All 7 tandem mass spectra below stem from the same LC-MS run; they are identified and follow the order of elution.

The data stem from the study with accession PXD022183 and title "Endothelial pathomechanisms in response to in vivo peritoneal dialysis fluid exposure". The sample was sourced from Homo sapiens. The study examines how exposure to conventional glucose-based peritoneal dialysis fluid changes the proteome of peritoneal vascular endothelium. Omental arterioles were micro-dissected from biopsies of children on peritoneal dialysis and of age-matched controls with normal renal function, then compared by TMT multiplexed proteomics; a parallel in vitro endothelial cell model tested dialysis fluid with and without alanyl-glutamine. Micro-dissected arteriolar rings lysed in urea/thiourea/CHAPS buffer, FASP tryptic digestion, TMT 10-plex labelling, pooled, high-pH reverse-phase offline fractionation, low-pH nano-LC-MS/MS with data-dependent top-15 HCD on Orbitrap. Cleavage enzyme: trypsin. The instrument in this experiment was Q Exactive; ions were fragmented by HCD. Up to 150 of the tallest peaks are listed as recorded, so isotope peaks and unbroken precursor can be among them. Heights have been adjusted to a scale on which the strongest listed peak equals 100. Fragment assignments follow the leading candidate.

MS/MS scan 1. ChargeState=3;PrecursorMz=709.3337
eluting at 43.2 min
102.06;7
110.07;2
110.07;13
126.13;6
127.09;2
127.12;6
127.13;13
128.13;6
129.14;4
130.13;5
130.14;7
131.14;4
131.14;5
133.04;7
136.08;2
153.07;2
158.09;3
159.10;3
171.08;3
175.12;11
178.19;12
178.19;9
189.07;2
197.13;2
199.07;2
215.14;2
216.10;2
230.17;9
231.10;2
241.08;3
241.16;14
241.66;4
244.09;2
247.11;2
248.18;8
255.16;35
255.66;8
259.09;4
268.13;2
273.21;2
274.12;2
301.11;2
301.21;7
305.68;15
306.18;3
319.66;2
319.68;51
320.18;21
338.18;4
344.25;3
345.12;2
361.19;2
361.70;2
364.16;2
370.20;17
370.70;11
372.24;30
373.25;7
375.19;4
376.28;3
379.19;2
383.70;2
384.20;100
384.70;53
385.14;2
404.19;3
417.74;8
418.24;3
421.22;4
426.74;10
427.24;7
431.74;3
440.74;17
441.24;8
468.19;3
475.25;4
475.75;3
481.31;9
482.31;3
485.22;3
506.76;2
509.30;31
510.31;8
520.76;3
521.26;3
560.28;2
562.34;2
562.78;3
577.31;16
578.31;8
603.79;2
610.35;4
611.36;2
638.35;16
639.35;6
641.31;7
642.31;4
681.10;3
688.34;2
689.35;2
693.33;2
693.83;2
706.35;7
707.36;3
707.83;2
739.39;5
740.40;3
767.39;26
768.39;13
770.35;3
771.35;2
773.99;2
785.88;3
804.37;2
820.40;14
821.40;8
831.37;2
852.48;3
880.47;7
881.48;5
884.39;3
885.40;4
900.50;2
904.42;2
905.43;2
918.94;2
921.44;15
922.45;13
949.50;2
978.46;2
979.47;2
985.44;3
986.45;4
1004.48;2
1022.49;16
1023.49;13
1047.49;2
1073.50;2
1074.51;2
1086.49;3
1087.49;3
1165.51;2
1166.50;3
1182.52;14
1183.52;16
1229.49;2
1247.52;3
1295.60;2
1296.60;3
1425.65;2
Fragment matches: [(175.12, "y1"), (338.18, "y2"), (485.22, "y3"), (641.31, "y5"), (770.35, "y6"), (884.39, "y7"), (985.44, "y8"), (1086.49, "y9"), (301.21, "b1"), (372.24, "b2"), (509.30, "b3"), (255.16, "b3^2+"), (638.35, "b4"), (319.68, "b4^2+"), (767.39, "b5"), (384.20, "b5^2+"), (880.47, "b6"), (440.74, "b6^2+"), (520.76, "b7^2+"), (158.09, "y1-NH3"), (421.22, "y3-CH4SO"), (468.19, "y3-NH3"), (577.31, "y5-CH4SO"), (706.35, "y6-CH4SO"), (820.40, "y7-CH4SO"), (921.44, "y8-CH4SO"), (1182.52, "y10-CH4SO"), (1229.49, "y10-NH3"), (1295.60, "y11-CH4SO"), (375.19, "b5-H2O^2+"), (431.74, "b6-H2O^2+"), (1022.49, "b7-H2O"), (273.21, "a1"), (344.25, "a2"), (481.31, "a3"), (610.35, "a4"), (739.39, "a5"), (852.48, "a6"), (216.10, "internal-TN"), (231.10, "internal-EE-CO"), (241.08, "internal-EE-H2O"), (244.09, "internal-NE"), (259.09, "internal-EE"), (274.12, "internal-IC[Carbamidomethyl]"), (301.11, "internal-NEG"), (102.06, "immonium E"), (110.07, "immonium H"), (133.04, "immonium C(cam)"), (136.08, "immonium Y"), (230.17, "whole tag"), (126.13, "reporter"), (127.12, "reporter"), (127.13, "reporter"), (128.13, "reporter"), (129.14, "reporter"), (130.13, "reporter"), (130.14, "reporter"), (131.14, "reporter"), (131.14, "reporter"), (255.66, "b3^2+ isotope"), (320.18, "b4^2+ isotope"), (373.25, "b2 isotope"), (384.70, "b5^2+ isotope"), (441.24, "b6^2+ isotope"), (482.31, "a3 isotope"), (510.31, "b3 isotope"), (521.26, "b7^2+ isotope"), (578.31, "y5-CH4SO isotope"), (611.36, "a4 isotope"), (639.35, "b4 isotope"), (642.31, "y5 isotope"), (707.36, "y6-CH4SO isotope"), (740.40, "a5 isotope"), (768.39, "b5 isotope"), (771.35, "y6 isotope"), (821.40, "y7-CH4SO isotope"), (881.48, "b6 isotope"), (922.45, "y8-CH4SO isotope"), (1023.49, "b7-H2O isotope"), (1087.49, "y9 isotope"), (1183.52, "y10-CH4SO isotope"), (1296.60, "y11-CH4SO isotope")]
Hits:
- [TMT6plex]-AAHEEIC[Carbamidomethyl]TTNEGVM[Oxidation]YR: 0.99
Formula: C85[13C]4H141N24[15N]O31S2 | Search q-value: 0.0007 | Protein match: Fibronectin (FN1, P02751) | Measured neutral mass: 2124.979 Da

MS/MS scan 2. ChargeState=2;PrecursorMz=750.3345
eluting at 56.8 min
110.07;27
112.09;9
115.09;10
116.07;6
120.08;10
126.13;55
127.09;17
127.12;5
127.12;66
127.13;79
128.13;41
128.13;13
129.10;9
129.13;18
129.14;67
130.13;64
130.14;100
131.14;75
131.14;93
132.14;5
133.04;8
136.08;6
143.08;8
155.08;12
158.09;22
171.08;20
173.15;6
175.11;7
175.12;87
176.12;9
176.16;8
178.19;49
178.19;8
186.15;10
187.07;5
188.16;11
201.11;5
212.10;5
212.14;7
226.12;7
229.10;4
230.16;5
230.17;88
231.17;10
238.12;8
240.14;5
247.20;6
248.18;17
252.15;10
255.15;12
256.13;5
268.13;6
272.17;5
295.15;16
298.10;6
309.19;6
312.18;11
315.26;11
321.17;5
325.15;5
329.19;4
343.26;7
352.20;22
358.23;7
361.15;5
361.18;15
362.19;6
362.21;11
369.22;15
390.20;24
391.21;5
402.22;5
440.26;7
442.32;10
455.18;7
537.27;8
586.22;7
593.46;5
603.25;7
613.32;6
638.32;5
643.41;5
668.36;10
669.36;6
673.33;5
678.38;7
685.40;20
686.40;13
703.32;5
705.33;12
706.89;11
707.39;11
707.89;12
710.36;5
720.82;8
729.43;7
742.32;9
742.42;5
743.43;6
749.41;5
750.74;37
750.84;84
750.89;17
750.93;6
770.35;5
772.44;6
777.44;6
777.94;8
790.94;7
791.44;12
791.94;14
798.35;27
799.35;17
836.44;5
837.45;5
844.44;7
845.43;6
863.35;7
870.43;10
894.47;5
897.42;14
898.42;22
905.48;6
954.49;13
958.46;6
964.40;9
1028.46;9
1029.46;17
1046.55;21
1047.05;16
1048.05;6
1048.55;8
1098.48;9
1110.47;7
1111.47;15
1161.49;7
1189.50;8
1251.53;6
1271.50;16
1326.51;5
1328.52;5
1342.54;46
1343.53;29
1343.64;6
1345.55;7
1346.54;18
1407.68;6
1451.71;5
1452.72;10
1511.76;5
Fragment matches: [(175.12, "y1"), (312.18, "y2"), (603.25, "y4"), (1110.47, "y8"), (390.20, "b1"), (537.27, "b2"), (638.32, "b3"), (798.35, "b4"), (897.42, "b5"), (1028.46, "b6"), (158.09, "y1-NH3"), (295.15, "y2-NH3"), (455.18, "y3-NH3"), (586.22, "y4-NH3"), (362.21, "a1"), (770.35, "a4"), (361.15, "internal-TC[Carbamidomethyl]V"), (110.07, "immonium H"), (112.09, "immonium R-NH3"), (120.08, "immonium F"), (133.04, "immonium C(cam)"), (230.17, "whole tag"), (126.13, "reporter"), (127.12, "reporter"), (127.12, "reporter"), (127.13, "reporter"), (128.13, "reporter"), (128.13, "reporter"), (129.13, "reporter"), (129.14, "reporter"), (130.13, "reporter"), (130.14, "reporter"), (131.14, "reporter"), (131.14, "reporter"), (132.14, "reporter isotope"), (176.12, "y1 isotope"), (231.17, "whole tag isotope"), (391.21, "b1 isotope"), (799.35, "b4 isotope")]
Hits:
- [TMT6plex]-C[Carbamidomethyl]FTC[Carbamidomethyl]VMC[Carbamidomethyl]HR: 0.99
Formula: C58[13C]4H99N18[15N]O16S4 | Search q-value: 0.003 | Protein match: Lipoma-preferred partner (LPP, Q93052) | Measured neutral mass: 1498.654 Da

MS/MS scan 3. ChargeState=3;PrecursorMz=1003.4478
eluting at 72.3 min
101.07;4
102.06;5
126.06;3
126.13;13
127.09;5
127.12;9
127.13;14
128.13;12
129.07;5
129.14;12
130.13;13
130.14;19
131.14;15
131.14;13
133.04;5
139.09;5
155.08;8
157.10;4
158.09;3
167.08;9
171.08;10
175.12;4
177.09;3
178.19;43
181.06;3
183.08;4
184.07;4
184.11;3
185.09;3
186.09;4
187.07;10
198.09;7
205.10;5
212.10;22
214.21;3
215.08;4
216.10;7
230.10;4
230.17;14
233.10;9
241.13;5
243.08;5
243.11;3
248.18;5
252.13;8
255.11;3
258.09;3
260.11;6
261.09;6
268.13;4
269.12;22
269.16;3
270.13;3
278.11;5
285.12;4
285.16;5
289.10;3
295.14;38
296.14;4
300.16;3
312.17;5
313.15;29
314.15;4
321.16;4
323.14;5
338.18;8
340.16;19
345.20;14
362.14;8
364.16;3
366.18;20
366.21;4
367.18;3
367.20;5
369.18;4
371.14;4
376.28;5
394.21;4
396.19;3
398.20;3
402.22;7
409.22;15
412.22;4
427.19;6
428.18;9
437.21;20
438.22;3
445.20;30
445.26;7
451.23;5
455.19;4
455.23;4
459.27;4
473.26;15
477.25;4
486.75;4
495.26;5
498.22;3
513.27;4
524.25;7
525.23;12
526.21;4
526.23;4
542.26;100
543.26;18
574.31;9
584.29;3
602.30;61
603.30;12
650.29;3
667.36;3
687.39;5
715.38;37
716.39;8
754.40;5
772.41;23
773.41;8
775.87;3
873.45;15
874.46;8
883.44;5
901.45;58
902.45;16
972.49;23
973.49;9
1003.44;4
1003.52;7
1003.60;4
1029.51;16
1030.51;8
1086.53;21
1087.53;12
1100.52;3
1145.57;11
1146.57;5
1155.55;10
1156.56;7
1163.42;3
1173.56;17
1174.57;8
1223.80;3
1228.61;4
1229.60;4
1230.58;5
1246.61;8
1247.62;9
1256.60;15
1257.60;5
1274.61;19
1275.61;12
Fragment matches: [(177.09, "y2"), (445.20, "y5"), (542.26, "y6"), (345.20, "b1"), (402.22, "b2"), (473.26, "b3"), (602.30, "b4"), (715.38, "b5"), (772.41, "b6"), (901.45, "b7"), (972.49, "b8"), (1029.51, "b9"), (1086.53, "b10"), (1173.56, "b11"), (1274.61, "b12"), (427.19, "y5-H2O"), (428.18, "y5-NH3"), (524.25, "y6-H2O"), (525.23, "y6-NH3"), (584.29, "b4-H2O"), (754.40, "b6-H2O"), (883.44, "b7-H2O"), (1155.55, "b11-H2O"), (1256.60, "b12-H2O"), (445.26, "a3"), (574.31, "a4"), (687.39, "a5"), (873.45, "a7"), (1145.57, "a11"), (1246.61, "a12"), (127.09, "internal-PG-CO"), (129.07, "internal-GA"), (155.08, "internal-PG"), (158.09, "internal-NA-CO"), (184.11, "internal-PN-CO"), (186.09, "internal-NA"), (187.07, "internal-GE"), (198.09, "internal-NT-H2O"), (205.10, "internal-TM-CO"), (212.10, "internal-PN"), (215.08, "internal-TM-H2O"), (216.10, "internal-NT"), (230.10, "internal-C[Carbamidomethyl]P-CO"), (233.10, "internal-TM"), (243.08, "internal-ME-H2O"), (243.11, "internal-GNA"), (252.13, "internal-PPG"), (258.09, "internal-C[Carbamidomethyl]P"), (260.11, "internal-MQ"), (261.09, "internal-ME"), (269.12, "internal-PGN"), (289.10, "internal-QC[Carbamidomethyl]"), (295.14, "internal-TPN-H2O"), (300.16, "internal-ELG"), (313.15, "internal-TPN"), (340.16, "internal-PGNA"), (362.14, "internal-TME"), (366.18, "internal-PPGN"), (412.22, "internal-PNTV"), (437.21, "internal-PPGNA"), (513.27, "internal-PNTVT"), (101.07, "immonium Q"), (102.06, "immonium E"), (133.04, "immonium C(cam)"), (230.17, "whole tag"), (126.13, "reporter"), (127.12, "reporter"), (127.13, "reporter"), (128.13, "reporter"), (129.14, "reporter"), (130.13, "reporter"), (130.14, "reporter"), (131.14, "reporter"), (131.14, "reporter"), (270.13, "internal-PGN isotope"), (296.14, "internal-TPN-H2O isotope"), (314.15, "internal-TPN isotope"), (367.18, "internal-PPGN isotope"), (438.22, "internal-PPGNA isotope"), (526.23, "y6-NH3 isotope"), (543.26, "y6 isotope"), (603.30, "b4 isotope"), (716.39, "b5 isotope"), (773.41, "b6 isotope"), (874.46, "a7 isotope"), (902.45, "b7 isotope"), (973.49, "b8 isotope"), (1030.51, "b9 isotope"), (1087.53, "b10 isotope"), (1146.57, "a11 isotope"), (1156.56, "b11-H2O isotope"), (1174.57, "b11 isotope"), (1247.62, "a12 isotope"), (1257.60, "b12-H2O isotope"), (1275.61, "b12 isotope")]
Hits:
- [TMT6plex]-DGAELGEAGGSTPNTVTMEMQC[Carbamidomethyl]PPGNAS with an M+1 precursor: 0.95
Formula: C118[13C]4H196N33[15N]O48S3 | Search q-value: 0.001 | Protein match: Mas-related G-protein coupled receptor member F (MRGPRF, Q96AM1) | Measured neutral mass: 3007.322 Da (M+1 peak)

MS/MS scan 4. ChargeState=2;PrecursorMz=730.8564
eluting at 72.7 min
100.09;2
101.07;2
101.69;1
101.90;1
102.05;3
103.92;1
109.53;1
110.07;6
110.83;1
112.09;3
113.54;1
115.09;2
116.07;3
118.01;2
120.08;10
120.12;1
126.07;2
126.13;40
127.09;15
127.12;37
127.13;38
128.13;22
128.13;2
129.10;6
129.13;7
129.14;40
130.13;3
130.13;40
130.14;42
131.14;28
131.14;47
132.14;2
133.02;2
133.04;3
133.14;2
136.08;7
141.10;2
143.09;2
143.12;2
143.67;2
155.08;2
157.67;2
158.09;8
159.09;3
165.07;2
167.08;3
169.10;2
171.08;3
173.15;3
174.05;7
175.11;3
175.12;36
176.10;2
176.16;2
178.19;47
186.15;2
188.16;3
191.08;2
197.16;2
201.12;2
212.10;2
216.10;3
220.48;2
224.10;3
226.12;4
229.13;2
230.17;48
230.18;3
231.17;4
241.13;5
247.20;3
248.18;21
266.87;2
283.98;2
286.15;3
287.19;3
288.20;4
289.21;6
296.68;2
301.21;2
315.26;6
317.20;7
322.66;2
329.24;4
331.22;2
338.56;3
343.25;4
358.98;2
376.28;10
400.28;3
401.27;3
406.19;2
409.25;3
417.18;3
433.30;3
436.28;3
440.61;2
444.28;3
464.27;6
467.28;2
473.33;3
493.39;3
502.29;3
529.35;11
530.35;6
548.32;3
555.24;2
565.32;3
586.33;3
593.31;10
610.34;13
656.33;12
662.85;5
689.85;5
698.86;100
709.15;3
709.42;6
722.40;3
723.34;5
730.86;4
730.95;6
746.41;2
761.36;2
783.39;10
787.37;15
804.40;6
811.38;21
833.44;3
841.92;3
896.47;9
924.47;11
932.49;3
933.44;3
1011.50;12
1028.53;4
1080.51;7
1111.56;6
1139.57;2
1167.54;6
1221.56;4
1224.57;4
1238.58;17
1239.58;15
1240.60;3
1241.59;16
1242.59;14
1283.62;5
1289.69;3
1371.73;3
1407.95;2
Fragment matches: [(175.12, "y1"), (317.20, "b1"), (464.27, "b2"), (593.31, "b3"), (811.38, "b4"), (924.47, "b5"), (1011.50, "b6"), (158.09, "y1-NH3"), (586.33, "y5-CH4SO"), (804.40, "y6-CH4SO"), (933.44, "y7-CH4SO"), (1080.51, "y8-CH4SO"), (289.21, "a1"), (436.28, "a2"), (565.32, "a3"), (783.39, "a4"), (896.47, "a5"), (698.86, "p-CH4SO^2+"), (730.86, "p^2+"), (101.07, "immonium Q"), (102.05, "immonium E"), (112.09, "immonium R-NH3"), (120.08, "immonium F"), (159.09, "immonium W"), (230.17, "whole tag"), (126.13, "reporter"), (127.12, "reporter"), (127.13, "reporter"), (128.13, "reporter"), (128.13, "reporter"), (129.13, "reporter"), (129.14, "reporter"), (130.13, "reporter"), (130.13, "reporter"), (130.14, "reporter"), (131.14, "reporter"), (131.14, "reporter"), (132.14, "reporter isotope"), (231.17, "whole tag isotope")]
Hits:
- [TMT6plex]-SFEW[Dioxidation]LSQM[Oxidation]R: 0.90
Formula: C61[13C]4H98N15[15N]O20S | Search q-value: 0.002 | Protein match: Cytoplasmic dynein 1 heavy chain 1 (DYNC1H1, Q14204) | Measured neutral mass: 1459.698 Da

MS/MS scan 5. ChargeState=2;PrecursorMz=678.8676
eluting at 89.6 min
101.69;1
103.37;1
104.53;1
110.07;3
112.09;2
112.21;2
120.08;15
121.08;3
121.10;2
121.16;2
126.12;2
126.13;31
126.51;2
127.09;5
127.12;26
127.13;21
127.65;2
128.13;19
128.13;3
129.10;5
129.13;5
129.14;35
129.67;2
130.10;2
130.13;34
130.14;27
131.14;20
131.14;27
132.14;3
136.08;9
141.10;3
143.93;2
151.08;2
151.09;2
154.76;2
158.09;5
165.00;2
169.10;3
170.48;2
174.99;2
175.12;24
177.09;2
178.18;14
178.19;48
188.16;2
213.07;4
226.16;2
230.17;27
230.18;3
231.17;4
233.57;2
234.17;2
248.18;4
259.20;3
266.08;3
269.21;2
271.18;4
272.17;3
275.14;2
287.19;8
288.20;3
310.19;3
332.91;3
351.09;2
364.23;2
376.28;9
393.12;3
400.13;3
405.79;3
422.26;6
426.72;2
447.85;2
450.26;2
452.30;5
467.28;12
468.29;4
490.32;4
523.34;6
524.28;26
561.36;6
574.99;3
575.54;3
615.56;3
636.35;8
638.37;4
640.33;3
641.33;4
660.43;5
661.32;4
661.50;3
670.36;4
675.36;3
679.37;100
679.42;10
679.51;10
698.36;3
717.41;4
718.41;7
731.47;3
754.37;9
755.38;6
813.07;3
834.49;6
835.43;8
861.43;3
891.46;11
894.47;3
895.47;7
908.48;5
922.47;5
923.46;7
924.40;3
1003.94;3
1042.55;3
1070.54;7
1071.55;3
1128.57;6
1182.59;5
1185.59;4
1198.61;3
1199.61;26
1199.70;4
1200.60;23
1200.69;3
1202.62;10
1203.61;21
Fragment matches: [(175.12, "y1"), (288.20, "y2"), (717.41, "y7"), (1070.54, "y9"), (287.19, "b1"), (450.26, "b2"), (640.33, "b3"), (754.37, "b5"), (922.47, "b7"), (158.09, "y1-NH3"), (271.18, "y2-NH3"), (259.20, "a1"), (422.26, "a2"), (894.47, "a7"), (670.36, "p-NH3^2+"), (112.09, "immonium R-NH3"), (120.08, "immonium F"), (136.08, "immonium Y"), (230.17, "whole tag"), (126.12, "reporter"), (126.13, "reporter"), (127.12, "reporter"), (127.13, "reporter"), (128.13, "reporter"), (128.13, "reporter"), (129.13, "reporter"), (129.14, "reporter"), (130.13, "reporter"), (130.14, "reporter"), (131.14, "reporter"), (131.14, "reporter"), (121.08, "immonium F isotope"), (132.14, "reporter isotope"), (231.17, "whole tag isotope"), (755.38, "b5 isotope"), (1071.55, "y9 isotope")]
Hits:
- [TMT6plex]-GYW[Trp->Kynurenin]GGPAFLR: 0.90
Formula: C62[13C]4H94N15[15N]O15 | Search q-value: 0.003 | Protein match: Sulfide:quinone oxidoreductase, mitochondrial (SQOR, Q9Y6N5) | Measured neutral mass: 1355.721 Da

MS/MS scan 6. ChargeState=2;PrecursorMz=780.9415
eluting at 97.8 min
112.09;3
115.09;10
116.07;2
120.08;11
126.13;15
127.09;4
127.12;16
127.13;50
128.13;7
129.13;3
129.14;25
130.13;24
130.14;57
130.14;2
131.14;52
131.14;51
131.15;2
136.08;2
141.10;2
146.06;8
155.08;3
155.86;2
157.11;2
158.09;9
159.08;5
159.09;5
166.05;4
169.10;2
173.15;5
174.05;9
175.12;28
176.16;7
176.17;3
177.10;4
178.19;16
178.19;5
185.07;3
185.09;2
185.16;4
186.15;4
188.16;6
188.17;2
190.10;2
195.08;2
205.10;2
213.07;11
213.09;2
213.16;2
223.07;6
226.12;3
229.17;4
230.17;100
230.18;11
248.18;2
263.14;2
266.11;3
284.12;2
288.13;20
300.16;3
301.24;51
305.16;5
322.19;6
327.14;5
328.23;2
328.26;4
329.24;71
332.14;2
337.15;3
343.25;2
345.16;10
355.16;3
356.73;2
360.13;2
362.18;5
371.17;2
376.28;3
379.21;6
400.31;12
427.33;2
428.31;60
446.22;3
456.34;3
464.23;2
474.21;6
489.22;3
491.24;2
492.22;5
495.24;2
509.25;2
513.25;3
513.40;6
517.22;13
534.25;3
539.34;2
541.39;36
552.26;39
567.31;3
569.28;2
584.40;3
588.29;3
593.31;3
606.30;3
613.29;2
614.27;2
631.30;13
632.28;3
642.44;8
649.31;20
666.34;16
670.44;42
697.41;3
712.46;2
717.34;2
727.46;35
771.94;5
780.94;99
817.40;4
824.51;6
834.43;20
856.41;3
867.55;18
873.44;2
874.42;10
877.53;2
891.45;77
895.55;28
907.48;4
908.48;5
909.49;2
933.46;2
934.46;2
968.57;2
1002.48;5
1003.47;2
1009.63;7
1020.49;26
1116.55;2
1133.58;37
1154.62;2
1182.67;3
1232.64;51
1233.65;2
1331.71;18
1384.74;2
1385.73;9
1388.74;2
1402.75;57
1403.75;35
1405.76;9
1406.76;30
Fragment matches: [(175.12, "y1"), (322.19, "y2"), (379.21, "y3"), (569.28, "y4"), (666.34, "y5"), (834.43, "y7"), (891.45, "y8"), (1020.49, "y9"), (1133.58, "y10"), (1232.64, "y11"), (329.24, "b1"), (428.31, "b2"), (541.39, "b3"), (670.44, "b4"), (727.46, "b5"), (824.51, "b6"), (895.55, "b7"), (1182.67, "b9"), (157.11, "y1-H2O"), (158.09, "y1-NH3"), (305.16, "y2-NH3"), (362.18, "y3-NH3"), (552.26, "y4-NH3"), (649.31, "y5-NH3"), (817.40, "y7-NH3"), (874.42, "y8-NH3"), (1002.48, "y9-H2O"), (1003.47, "y9-NH3"), (1116.55, "y10-NH3"), (877.53, "b7-H2O"), (301.24, "a1"), (400.31, "a2"), (513.40, "a3"), (642.44, "a4"), (867.55, "a7"), (771.94, "p-H2O^2+"), (780.94, "p^2+"), (127.09, "internal-GP-CO"), (141.10, "internal-PA-CO"), (155.08, "internal-GP"), (169.10, "internal-PA"), (177.10, "internal-GF-CO"), (185.16, "internal-VL-CO"), (205.10, "internal-GF"), (213.16, "internal-VL"), (226.12, "internal-GPA"), (266.11, "internal-EGP-H2O"), (284.12, "internal-EGP"), (288.13, "internal-PW[Trp->Kynurenin]"), (300.16, "internal-LEG"), (345.16, "internal-PW[Trp->Kynurenin]G"), (355.16, "internal-EGPA"), (492.22, "internal-PW[Trp->Kynurenin]GF"), (513.25, "internal-PAPW[Trp->Kynurenin]G"), (112.09, "immonium R-NH3"), (120.08, "immonium F"), (159.09, "immonium W"), (230.17, "whole tag"), (126.13, "reporter"), (127.12, "reporter"), (127.13, "reporter"), (128.13, "reporter"), (129.13, "reporter"), (129.14, "reporter"), (130.13, "reporter"), (130.14, "reporter"), (130.14, "reporter"), (131.14, "reporter"), (131.14, "reporter"), (131.15, "reporter"), (1233.65, "y11 isotope")]
Hits:
- [TMT6plex]-VVLEGPAPW[Trp->Kynurenin]GFR: 0.90
Formula: C71[13C]4H114N17[15N]O18 | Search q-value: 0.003 | Protein match: PDZ and LIM domain protein 7 (PDLIM7, Q9NR12) | Measured neutral mass: 1559.868 Da

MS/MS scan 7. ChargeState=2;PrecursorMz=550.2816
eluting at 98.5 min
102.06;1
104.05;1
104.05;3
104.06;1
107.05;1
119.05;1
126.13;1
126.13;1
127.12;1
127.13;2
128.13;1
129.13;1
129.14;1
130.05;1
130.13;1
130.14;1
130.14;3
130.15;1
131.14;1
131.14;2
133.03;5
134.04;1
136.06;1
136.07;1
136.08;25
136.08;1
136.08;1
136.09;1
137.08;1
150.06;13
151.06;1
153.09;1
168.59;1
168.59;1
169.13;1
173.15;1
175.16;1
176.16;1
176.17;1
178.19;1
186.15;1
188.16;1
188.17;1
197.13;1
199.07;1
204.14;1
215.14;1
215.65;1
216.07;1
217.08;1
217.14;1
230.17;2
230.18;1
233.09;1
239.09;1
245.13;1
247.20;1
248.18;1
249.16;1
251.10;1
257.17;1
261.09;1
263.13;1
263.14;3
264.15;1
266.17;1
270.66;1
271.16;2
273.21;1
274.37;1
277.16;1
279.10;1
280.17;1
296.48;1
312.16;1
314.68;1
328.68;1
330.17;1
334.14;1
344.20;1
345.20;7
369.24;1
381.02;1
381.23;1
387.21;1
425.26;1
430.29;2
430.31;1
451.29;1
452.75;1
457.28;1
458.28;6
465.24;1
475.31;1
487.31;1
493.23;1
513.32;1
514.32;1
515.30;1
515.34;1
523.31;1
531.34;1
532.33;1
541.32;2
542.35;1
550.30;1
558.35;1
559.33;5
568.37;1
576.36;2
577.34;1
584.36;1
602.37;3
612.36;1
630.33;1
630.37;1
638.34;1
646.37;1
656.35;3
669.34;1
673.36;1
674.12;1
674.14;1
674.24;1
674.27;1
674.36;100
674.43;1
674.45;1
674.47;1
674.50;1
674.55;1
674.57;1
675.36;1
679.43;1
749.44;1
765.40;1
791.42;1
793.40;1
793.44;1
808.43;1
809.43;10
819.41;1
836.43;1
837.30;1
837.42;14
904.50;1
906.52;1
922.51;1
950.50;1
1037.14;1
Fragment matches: [(150.06, "y1"), (263.14, "y2"), (345.20, "b1"), (458.28, "b2"), (559.33, "b3"), (674.36, "b4"), (837.42, "b5"), (950.50, "b6"), (245.13, "y2-H2O"), (541.32, "b3-H2O"), (656.35, "b4-H2O"), (819.41, "b5-H2O"), (430.29, "a2"), (531.34, "a3"), (646.37, "a4"), (809.43, "a5"), (922.51, "a6"), (197.13, "internal-LT-H2O"), (199.07, "internal-TD-H2O"), (215.14, "internal-LT"), (217.08, "internal-TD"), (249.16, "internal-YL-CO"), (251.10, "internal-DY-CO"), (277.16, "internal-YL"), (279.10, "internal-DY"), (312.16, "internal-LTD-H2O"), (330.17, "internal-LTD"), (493.23, "internal-LTDY"), (104.05, "immonium M"), (136.08, "immonium Y"), (230.17, "whole tag"), (126.13, "reporter"), (126.13, "reporter"), (127.12, "reporter"), (127.13, "reporter"), (128.13, "reporter"), (129.13, "reporter"), (129.14, "reporter"), (130.13, "reporter"), (130.14, "reporter"), (130.14, "reporter"), (130.15, "reporter"), (131.14, "reporter"), (131.14, "reporter"), (151.06, "y1 isotope"), (264.15, "y2 isotope")]
Hits:
- [TMT6plex]-DLTDYLM: 0.99
Formula: C46[13C]4H79N8[15N]O16S | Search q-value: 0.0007 | Measured neutral mass: 1098.549 Da